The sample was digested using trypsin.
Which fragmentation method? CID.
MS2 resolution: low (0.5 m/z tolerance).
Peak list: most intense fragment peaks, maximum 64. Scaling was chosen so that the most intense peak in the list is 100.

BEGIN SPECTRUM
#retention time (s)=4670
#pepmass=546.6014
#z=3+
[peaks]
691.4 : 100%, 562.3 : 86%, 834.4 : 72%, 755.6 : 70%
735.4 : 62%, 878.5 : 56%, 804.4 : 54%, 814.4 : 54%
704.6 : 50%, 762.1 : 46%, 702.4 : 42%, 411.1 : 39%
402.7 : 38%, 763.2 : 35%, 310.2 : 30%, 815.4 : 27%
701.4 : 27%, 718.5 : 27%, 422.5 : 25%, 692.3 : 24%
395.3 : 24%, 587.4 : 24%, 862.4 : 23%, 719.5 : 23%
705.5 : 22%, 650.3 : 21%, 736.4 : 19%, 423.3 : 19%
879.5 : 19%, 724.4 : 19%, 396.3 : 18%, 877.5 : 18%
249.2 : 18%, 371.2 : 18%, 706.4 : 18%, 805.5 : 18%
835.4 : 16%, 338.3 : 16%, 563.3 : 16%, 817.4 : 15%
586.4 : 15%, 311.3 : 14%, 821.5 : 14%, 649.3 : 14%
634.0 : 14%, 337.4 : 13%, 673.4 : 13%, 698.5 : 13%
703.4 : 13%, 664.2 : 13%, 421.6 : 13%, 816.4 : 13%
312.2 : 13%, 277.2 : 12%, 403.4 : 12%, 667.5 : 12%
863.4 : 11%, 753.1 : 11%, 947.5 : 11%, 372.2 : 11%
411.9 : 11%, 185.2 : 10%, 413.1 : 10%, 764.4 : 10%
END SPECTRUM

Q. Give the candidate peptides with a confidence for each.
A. KNEYEAVLESYHR (prob. 0.99)

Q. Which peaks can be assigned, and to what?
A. 691.4 (y5); 562.3 (y4); 834.4 (b7); 755.6 (y12^2+); 735.4 (b6); 804.4 (y6); 402.7 (y6^2+); 692.3 (y5 isotope); 736.4 (b6 isotope); 805.5 (y6 isotope); 835.4 (b7 isotope); 563.3 (y4 isotope); 634.0 (y10^2+); 698.5 (y11^2+); 664.2 (b5 or b11^2+); 312.2 (y2); 947.5 (b8)

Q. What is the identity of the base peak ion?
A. Ion: y5. m/z: 691.4. Corresponds to the last 5 residues (ESYHR), charge 1+.

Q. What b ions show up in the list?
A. b6, b7 and b8.

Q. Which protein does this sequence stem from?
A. GMP synthase [glutamine-hydrolyzing] (guaA, Q6MLD2, Bdellovibrio bacteriovorus), residues 250 to 262.